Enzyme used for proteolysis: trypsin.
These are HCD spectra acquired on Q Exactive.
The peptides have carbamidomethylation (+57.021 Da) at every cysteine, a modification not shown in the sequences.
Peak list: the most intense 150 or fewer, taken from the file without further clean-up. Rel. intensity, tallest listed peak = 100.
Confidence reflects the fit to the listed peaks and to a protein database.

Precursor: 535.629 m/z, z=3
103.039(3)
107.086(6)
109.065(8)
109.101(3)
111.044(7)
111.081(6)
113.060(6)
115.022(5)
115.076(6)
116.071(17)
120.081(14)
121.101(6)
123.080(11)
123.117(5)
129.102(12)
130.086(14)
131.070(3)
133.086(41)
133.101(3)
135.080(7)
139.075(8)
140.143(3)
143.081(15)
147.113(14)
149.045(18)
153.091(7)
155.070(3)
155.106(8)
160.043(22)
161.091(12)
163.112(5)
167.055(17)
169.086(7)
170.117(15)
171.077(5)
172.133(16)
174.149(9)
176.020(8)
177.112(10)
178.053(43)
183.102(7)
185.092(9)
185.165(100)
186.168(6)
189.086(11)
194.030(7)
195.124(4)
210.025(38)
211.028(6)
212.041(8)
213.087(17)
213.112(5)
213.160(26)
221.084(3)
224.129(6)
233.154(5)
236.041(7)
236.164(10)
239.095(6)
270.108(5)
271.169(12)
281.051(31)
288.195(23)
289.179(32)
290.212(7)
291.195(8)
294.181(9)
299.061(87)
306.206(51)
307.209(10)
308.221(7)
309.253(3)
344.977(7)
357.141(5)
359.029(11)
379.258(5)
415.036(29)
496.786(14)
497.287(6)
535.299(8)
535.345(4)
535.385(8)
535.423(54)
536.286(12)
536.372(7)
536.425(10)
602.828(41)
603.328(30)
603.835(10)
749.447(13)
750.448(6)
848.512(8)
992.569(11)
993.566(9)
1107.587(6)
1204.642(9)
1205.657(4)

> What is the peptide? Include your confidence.
#1 VLSTPDGSVWRLFK (99%)

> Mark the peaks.
147.11 is y1; 294.18 is y2; 749.45 is y5; 848.51 is y6; 992.57 is y8; 496.79 is y8++; 1107.59 is y9; 1204.64 is y10; 602.83 is y10++; 213.16 is b2; 129.10 is y1-H2O; 130.09 is y1-NH3; 185.17 is a2; 270.11 is internal-PDG; 357.14 is internal-PDGS; 120.08 is Imm-F; 186.17 is a2 M+1; 497.29 is y8++ M+1; 603.33 is y10++ M+1; 603.84 is y10++ M+2; 750.45 is y5 M+1; 993.57 is y8 M+1

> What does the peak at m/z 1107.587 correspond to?
m/z: 1107.587 | Ion: y9 | Description: the last 9 residues (DGSVWRLFK), charge 1+

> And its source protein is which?
VWFA domain-containing protein (A0A1I8G8D6), residues 1606 to 1619; number of other genes with the same peptide: 2.